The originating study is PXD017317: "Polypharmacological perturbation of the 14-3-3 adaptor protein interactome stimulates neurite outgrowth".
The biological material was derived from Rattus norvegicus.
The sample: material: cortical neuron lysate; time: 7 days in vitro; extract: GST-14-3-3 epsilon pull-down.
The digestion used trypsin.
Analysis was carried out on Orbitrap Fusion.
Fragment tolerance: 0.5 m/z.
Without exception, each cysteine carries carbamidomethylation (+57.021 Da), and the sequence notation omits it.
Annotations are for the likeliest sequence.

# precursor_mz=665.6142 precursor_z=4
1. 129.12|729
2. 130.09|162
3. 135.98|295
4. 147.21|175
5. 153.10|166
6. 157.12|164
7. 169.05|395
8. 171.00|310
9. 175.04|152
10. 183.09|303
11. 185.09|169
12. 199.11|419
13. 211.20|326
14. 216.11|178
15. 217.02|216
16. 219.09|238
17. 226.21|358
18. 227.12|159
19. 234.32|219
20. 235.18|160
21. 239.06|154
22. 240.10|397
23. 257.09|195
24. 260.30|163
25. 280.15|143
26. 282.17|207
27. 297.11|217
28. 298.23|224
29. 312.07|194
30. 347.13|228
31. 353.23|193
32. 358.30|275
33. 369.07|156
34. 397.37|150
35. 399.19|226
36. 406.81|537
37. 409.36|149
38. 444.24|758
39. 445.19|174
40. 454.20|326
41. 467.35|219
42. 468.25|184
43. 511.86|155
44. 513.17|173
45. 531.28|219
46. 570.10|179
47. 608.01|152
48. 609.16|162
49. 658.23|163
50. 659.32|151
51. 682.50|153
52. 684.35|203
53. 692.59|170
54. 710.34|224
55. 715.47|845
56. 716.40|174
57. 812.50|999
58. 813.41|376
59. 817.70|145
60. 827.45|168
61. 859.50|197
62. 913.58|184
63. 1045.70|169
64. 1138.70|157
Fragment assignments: 147.21 [y(1) +K]; 347.13 [y(3) +LS]; 444.24 [y(4) +P]; 531.28 [y(5) +S]; 715.47 [y(7) +PS]; 358.30 [y(7)++]; 812.50 [y(8) +P]; 406.81 [y(8)++]; 913.58 [y(9) +T]; 199.11 [b(2) +TP]; 312.07 [b(3) +L]; 399.19 [b(4) +S]; 658.23 [b(6) +MQ]; 1138.70 [b(11)]; 570.10 [b(11)++]; 682.50 [b(13)++ +PK]; 129.12 [y(1)-H2O]; 216.11 [y(2)-H2O]; 171.00 [a(2)]; 445.19 [y(4) isotope]; 716.40 [y(7) isotope]; 813.41 [y(8) isotope]
Assignment: TPLSMQKPALAPKPASQTPPSSPLSK (confidence 0.90)
Elemental formula: C118H199N31O36S; Theoretical neutral mass: 2658.4415 Da; Precursor mass error: -5.2 ppm; Bonds covered: 13 of 25; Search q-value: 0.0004; Precursor neutral mass: 2658.428 Da